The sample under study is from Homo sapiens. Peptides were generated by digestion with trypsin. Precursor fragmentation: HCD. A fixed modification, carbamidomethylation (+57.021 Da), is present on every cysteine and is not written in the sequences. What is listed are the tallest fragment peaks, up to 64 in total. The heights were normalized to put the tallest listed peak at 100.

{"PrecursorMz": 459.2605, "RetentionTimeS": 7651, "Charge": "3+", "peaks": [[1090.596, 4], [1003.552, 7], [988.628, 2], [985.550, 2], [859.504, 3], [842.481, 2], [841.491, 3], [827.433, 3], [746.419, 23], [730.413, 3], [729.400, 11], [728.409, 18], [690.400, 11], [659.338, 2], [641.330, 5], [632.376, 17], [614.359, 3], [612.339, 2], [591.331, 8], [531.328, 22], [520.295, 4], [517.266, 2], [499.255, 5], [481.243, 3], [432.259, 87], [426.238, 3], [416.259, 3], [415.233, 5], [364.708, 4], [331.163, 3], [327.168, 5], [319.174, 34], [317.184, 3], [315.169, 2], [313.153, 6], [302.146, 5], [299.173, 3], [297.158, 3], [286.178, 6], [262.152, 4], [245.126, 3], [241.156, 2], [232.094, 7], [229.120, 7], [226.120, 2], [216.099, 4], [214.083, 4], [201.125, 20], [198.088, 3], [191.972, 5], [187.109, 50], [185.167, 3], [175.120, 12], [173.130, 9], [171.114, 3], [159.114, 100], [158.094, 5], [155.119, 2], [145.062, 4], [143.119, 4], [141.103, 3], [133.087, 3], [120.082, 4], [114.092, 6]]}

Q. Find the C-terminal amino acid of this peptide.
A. Residue: arginine (R).

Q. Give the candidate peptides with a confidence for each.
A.
#1 SVVSGSINTVLGSR [secure, 99%]

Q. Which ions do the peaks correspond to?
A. 143.119 = internal-LG-CO, 145.062 = internal-SG, 158.094 = y1-NH3, 159.114 = a2, 171.114 = internal-LG, 173.130 = internal-SI-CO, 175.120 = y1, 187.109 = b2, 198.088 = internal-NT-H2O, 201.125 = internal-SI, 214.083 = internal-SGS-H2O, 216.099 = internal-NT, 232.094 = internal-SGS, 245.126 = y2-NH3, 262.152 = y2, 286.178 = b3, 297.158 = internal-SIN-H2O, 302.146 = y3-NH3, 315.169 = internal-SIN, 319.174 = y3, 331.163 = internal-VSGS, 364.708 = y7-H2O 2+, 415.233 = y4-NH3, 432.259 = y4, 499.255 = b6-H2O, 517.266 = b6, 531.328 = y5, 612.339 = b7-H2O, 614.359 = y6-H2O, 632.376 = y6, 728.409 = y7-H2O, 729.400 = y7-NH3, 746.419 = y7, 827.433 = b9-H2O, 841.491 = y8-H2O, 842.481 = y8-NH3, 859.504 = y8, 985.550 = y10-H2O, 1003.552 = y10, 1090.596 = y11

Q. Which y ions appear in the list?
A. y1, y2, y3, y4, y5, y6, y7, y8, y10 and y11.

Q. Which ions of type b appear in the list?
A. b2, b3 and b6.